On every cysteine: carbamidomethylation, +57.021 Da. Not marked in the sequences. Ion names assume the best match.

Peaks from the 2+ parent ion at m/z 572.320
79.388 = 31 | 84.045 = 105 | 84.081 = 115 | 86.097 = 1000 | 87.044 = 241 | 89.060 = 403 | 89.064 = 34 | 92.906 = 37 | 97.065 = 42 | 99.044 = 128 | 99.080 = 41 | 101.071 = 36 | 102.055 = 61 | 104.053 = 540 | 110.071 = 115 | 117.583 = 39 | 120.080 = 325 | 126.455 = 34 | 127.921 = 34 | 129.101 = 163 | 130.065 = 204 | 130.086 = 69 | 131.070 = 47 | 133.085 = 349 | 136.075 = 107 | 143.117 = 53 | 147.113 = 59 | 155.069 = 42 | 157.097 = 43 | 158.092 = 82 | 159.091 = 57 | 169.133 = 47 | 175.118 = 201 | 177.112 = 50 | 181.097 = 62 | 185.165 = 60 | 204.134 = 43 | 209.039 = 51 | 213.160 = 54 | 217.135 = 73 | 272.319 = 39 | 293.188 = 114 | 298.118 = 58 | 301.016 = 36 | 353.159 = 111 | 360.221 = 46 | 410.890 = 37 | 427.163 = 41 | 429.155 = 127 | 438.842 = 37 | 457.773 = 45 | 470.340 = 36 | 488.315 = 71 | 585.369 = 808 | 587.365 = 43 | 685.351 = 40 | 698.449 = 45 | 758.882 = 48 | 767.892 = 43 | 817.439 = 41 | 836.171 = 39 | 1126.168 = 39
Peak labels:
175.12,y1 +R
488.32,y4 +SLL
585.37,y5 +P
293.19,y5++
698.45,y6 +L
158.09,y1-NH3
298.12,b2-NH3
429.16,b3-NH3
101.07,a1
84.05,Q-NH3 immonium
86.10,L/I immonium
104.05,M immonium
159.09,W immonium
Proposed sequence: QWMLPSLLR, 95%
Chemical formula: C53H86N14O12S
Theoretical neutral mass: 1142.6270 Da
Intensity explained: 45%
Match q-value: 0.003
From protein: phenylalanine--tRNA ligase (pheT, A0A0K2G731)
Protein's organism: Nitrospira moscoviensis
Measured neutral mass: 1142.625 Da
Residues whose order the peaks leave open: Q1-M3, S6-L8

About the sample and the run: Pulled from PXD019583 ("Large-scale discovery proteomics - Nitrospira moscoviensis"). organism=Nitrospira moscoviensis. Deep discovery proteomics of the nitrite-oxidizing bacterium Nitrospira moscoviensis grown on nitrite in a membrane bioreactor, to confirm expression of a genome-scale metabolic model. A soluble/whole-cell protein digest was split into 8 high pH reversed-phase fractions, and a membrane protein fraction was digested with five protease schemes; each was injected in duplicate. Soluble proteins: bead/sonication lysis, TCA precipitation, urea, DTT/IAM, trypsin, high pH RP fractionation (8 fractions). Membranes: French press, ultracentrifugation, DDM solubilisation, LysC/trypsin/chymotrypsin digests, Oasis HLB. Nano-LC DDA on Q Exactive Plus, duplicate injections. Conditions of this sample: run type: fraction series; strain: M-1; genome: NZ_CP011801.1; material: cells; medium: NOB mineral salts medium with nitrite; setting: membrane bioreactor, steady state; extract: soluble protein fraction, high pH reversed-phase fractionated; fraction: high pH fraction 8. Digest: trypsin.